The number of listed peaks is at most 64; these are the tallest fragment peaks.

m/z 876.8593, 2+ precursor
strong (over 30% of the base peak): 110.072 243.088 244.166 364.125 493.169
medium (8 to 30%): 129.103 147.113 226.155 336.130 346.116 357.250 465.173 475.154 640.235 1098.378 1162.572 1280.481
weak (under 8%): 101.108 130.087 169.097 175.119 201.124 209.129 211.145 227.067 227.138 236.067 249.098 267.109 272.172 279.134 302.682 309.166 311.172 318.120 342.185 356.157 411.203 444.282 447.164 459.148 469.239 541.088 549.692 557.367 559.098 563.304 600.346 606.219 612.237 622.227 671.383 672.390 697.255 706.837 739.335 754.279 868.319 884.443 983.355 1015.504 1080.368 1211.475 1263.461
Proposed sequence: (+42.01)-S(+79.97)DHEFGGNDDLSLPK
Posterior probability: 99%
Mods: acetylation on the N-terminus and phosphorylation on S1 | Formula: C71H106N19O31P | Calculated monoisotopic mass: 1751.7040 Da | Precursor mass error: +0.0 ppm | Protein match: NCT transcriptional regulatory complex subunit B (ada-2, Q7SFL5) | Residues: 2-16 | Measured neutral mass: 1751.704 Da | Residues whose order the peaks leave open: S1-E4, G6-D9
Explained peaks: imm K at 101.11, imm H at 110.07, y1-H2O at 129.10, y1-NH3 at 130.09, y1 at 147.11, int(LS) at 201.12, int(LP) at 211.15, y2-H2O at 226.16, b2-H3PO4 at 227.07, y2-NH3 at 227.14, y2 at 244.17, int(HE-H2O) at 249.10, int(HE) at 267.11, y3 at 357.25, b3-H3PO4 at 364.13, y4 at 444.28, b4-H3PO4 at 493.17, b10-H3PO4^2 at 549.69, y5 at 557.37, b5-H3PO4 at 640.24, y6 at 672.39, b6-H3PO4 at 697.26, b7-H3PO4 at 754.28, b8-H3PO4 at 868.32, y8-NH3 at 884.44, b9-H3PO4 at 983.36, y10 at 1015.50, b10-H3PO4 at 1098.38, y11 at 1162.57

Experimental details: Source species: Neurospora crassa. Protein digestion was performed with trypsin. MS used: Q Exactive.